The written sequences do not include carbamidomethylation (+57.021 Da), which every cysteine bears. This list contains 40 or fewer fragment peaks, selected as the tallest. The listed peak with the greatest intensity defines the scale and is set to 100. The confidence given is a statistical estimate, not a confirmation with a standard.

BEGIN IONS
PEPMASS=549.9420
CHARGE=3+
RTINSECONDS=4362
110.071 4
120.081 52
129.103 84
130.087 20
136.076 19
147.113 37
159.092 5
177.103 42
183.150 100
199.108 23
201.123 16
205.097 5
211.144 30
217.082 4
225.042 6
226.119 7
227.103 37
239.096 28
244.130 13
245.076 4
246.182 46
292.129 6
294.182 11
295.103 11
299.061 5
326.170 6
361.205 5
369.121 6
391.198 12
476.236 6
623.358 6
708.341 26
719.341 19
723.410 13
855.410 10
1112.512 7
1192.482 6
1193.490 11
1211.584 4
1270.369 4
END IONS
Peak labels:
y1 +K: 147.113
y2 +V: 246.182
y3 +D: 361.205
y4 +N(deam): 476.236
y9: 1112.512
y10 +V: 1211.584
y12(2+) +PE: 719.341
b2 +PL: 211.144
y1-18: 129.103
y1-17: 130.087
a2: 183.150
int. PEV: 326.170
imm(Y): 136.076
Likeliest peptide: PLPEVTDEYKN(deam)DVK
Probability correct: 99%
Modifications: deamidation on N11
From protein: Lupus La protein (SSB, P05455)
Protein positions: 96-109
Taxon: Homo sapiens
Residues whose order the peaks leave open: P1-L2, P3-E4, T6-K10

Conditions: organism=Homo sapiens. Experimental condition: strain: MCF7; material: cell line. The digesting enzyme was trypsin. Fragmentation was carried out by HCD.